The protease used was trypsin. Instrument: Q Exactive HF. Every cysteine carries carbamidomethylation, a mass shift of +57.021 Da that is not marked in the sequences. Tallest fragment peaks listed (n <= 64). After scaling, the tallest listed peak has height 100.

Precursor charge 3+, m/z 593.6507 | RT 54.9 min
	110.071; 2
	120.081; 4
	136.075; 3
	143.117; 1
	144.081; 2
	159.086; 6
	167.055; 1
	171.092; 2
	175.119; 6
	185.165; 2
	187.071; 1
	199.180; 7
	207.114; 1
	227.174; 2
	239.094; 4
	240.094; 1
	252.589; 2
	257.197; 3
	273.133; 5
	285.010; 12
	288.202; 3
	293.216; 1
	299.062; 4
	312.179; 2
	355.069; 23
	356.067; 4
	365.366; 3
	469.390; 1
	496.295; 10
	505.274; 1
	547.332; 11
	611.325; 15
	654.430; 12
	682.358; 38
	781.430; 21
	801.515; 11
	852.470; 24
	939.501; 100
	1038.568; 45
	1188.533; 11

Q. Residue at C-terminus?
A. R = arginine.

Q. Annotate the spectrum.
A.
* 175.119 = y1
* 312.179 = y2
* 496.295 = y4
* 611.325 = y5
* 682.358 = y6
* 781.430 = y7
* 852.470 = y8
* 939.501 = y9
* 1038.568 = y10
* 227.174 = b2
* 199.180 = a2
* 187.071 = int(AD)
* 110.071 = H immonium

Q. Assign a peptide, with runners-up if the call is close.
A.
* IIGQEEAVSAVADAIHR - 99%

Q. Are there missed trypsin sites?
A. No site was missed.

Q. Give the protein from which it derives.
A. Clp R domain-containing protein (CHLRE_11g467575v5, A0A2K3D7B7), residues 661 to 677.

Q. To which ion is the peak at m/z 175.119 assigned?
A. The signal at m/z 175.119 corresponds to y1, namely the last residue (R), charge 1+.